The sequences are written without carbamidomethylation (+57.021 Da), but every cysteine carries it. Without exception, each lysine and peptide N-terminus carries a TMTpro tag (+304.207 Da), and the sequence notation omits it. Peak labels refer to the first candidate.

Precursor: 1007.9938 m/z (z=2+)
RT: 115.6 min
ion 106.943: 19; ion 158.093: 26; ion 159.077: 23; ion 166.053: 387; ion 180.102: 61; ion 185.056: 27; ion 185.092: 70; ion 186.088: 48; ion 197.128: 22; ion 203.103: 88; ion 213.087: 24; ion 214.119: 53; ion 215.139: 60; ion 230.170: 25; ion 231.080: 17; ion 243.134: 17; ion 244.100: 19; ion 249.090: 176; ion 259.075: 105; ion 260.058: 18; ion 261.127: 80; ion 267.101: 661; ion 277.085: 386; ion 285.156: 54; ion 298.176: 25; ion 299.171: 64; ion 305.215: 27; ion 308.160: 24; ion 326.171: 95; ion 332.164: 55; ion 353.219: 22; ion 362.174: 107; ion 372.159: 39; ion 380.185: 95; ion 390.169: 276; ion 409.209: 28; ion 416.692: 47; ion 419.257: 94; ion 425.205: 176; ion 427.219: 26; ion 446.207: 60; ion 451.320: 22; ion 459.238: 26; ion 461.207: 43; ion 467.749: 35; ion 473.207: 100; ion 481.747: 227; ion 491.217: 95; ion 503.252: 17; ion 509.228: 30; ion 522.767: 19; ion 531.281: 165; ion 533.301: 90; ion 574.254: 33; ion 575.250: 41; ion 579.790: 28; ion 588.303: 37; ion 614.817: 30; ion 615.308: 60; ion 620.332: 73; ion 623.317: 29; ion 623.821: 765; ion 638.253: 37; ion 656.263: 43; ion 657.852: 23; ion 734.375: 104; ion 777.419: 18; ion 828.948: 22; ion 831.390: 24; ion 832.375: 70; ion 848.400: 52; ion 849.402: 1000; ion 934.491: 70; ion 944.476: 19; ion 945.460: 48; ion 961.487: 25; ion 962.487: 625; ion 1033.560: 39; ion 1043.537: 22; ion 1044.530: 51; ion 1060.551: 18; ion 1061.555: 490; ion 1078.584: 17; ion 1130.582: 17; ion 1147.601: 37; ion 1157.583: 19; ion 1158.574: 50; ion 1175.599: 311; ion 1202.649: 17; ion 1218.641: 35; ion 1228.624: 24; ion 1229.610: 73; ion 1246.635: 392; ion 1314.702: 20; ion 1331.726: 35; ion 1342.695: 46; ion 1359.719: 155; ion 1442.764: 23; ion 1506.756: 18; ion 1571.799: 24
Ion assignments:
158.09 int. NA-CO
166.05 y1
186.09 int. NA
197.13 int. LT-H2O
203.10 y2-CH4SO
214.12 int. VN
215.14 int. LT
243.13 int. EL
249.09 y2-H2O
259.08 int. M[Oxidation]E-H2O
261.13 int. IM[Oxidation]
267.10 y2
277.09 int. M[Oxidation]E
285.16 int. VNA
299.17 int. NAI
305.22 intact tag
332.16 int. AIM[Oxidation]
362.17 y3-H2O
372.16 int. IM[Oxidation]E-H2O
380.19 y3
390.17 int. IM[Oxidation]E
419.26 b1
446.21 int. NAIM[Oxidation]
461.21 int. AIM[Oxidation]E
491.22 y4-H2O
503.25 int. IM[Oxidation]EL
509.23 y4
533.30 b2
620.33 b3
638.25 y5-H2O
656.26 y5
734.38 b4
831.39 b5-H2O
832.38 b5-NH3
849.40 b5
934.49 a6
944.48 b6-H2O
945.46 b6-NH3
962.49 b6
1033.56 a7
1043.54 b7-H2O
1044.53 b7-NH3
1061.56 b7
1147.60 a8
1157.58 b8-H2O
1158.57 b8-NH3
1175.60 b8
1218.64 a9
1228.62 b9-H2O
1229.61 b9-NH3
1246.64 b9
1331.73 a10
1342.70 b10-NH3
1359.72 b10
1442.76 b11-CH4SO
1506.76 b11
1571.80 b12-CH4SO
Assignment: NNSNDIVNAIM[Oxidation]ELTM[Oxidation] - high, 99%
Modifications: oxidation on M11 and oxidation on M15
Calculated mass: 2013.9672 Da
Explained intensity: 74%
Bonds covered: 14 of 14
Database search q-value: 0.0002
Protein match: Nascent polypeptide-associated complex subunit alpha (NACA, Q13765)
Observed mass: 2013.973 Da

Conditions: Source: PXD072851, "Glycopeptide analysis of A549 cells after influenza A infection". Sample conditions: organism: Homo sapiens; influenza A virus; strain: A549; material: cells; fraction: F14. Digestion: trypsin. Fragmentation was done with HCD.